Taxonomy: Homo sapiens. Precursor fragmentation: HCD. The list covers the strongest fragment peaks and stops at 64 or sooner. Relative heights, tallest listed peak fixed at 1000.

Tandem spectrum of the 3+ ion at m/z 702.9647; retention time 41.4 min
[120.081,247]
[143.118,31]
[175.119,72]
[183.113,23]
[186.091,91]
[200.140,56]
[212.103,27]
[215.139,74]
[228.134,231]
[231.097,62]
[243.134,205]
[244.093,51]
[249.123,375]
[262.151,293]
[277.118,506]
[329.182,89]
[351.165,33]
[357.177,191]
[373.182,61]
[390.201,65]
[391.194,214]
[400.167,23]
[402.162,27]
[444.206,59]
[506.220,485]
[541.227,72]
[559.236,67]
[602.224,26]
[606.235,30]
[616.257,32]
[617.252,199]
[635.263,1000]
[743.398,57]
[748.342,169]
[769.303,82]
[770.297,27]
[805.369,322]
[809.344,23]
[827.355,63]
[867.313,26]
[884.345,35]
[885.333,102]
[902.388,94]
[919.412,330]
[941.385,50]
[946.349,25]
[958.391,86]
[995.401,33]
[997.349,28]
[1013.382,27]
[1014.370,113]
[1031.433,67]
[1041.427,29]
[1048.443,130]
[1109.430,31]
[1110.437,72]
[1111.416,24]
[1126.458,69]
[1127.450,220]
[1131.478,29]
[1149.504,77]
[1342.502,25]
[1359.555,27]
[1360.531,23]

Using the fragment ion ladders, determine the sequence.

Given a precursor m/z of 702.9647 and a charge of 3+, the neutral mass equals 2105.872 Da.

y ladder (C-terminus first), start = water + proton (19.018):
y1 175.119: +156.101 = R
y2 262.151: +87.032 = S
y3 391.194: +129.043 = E
y4 506.220: +115.026 = D
y5 635.263: +129.043 = E
y6 748.342: +113.079 = L/I
y7 805.369: +57.027 = G
y8 919.412: +114.043 = N
y10 1149.504: +230.092 = possibly E + T, or M + V (order not shown)
Step from the last y ion to MH+: 957.38 = a gap that this step does not resolve

From the N-terminus, the b series, with one proton (1.007) as its origin:
b? 228.134: +227.127 = possibly A + R, or L/I + N, or Q + V (order not shown)
b? 357.177: +129.043 = E
b? 444.206: +87.029 = S
b? 559.236: +115.030 = D
b? 616.257: +57.021 = G
b? 827.355: +211.098 = possibly N + P (order not shown)
b? 958.391: +131.036 = M
b? 1359.555: +401.164 = a gap that this step does not resolve

That gives [227.127]ESDG[211.098]M[230.092]NGLEDESR; these steps do not settle the rest. L = Leu or Ile.

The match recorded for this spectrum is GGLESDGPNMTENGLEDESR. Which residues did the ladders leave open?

The gap of 227.127 is GGL, calculated 227.127.
The gap of 211.098 is PN, calculated 211.096.
The gap of 230.092 is TE, calculated 230.090.
Whole peptide: calculated 2105.881 Da, measured 2105.872.

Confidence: 0.99
Ions assigned:
y1: 175.119
a3: 200.140
internal-PN: 212.103
internal-LE-CO: 215.139
b3: 228.134
internal-TE: 231.097
internal-LE: 243.134
internal-EN: 244.093
y2: 262.151
a4: 329.182
b4: 357.177
y3-H2O: 373.182
y3: 391.194
internal-GPNM: 400.167
internal-TENG: 402.162
b5: 444.206
y4: 506.220
b6-H2O: 541.227
b6: 559.236
b7: 616.257
y5-H2O: 617.252
y5: 635.263
y6: 748.342
y7: 805.369
b9-H2O: 809.344
b9: 827.355
y8-NH3: 902.388
y8: 919.412
b10: 958.391
y9-NH3: 1031.433
b11-H2O: 1041.427
y10: 1149.504
b14: 1359.555